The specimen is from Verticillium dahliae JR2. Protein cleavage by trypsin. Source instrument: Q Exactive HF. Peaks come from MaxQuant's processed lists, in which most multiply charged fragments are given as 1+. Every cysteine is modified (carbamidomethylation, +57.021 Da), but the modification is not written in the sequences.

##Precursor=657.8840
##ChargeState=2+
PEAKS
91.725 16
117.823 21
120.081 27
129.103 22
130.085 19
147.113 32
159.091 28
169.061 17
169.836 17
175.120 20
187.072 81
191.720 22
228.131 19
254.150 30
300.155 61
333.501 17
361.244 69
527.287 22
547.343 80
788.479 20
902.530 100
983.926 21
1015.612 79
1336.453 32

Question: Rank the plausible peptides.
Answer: EGILNQLSVTLK, probability 0.99

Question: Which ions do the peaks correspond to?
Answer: {"y1-H2O": 129.103, "y1-NH3": 130.085, "y1": 147.113, "b2-H2O": 169.061, "b2": 187.072, "b3": 300.155, "y3": 361.244, "b5": 527.287, "y5": 547.343, "y7": 788.479, "y8": 902.530, "y9": 1015.612}

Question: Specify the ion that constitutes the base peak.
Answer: m/z 902.530, ion y8, the last 8 residues (NQLSVTLK), charge 1+.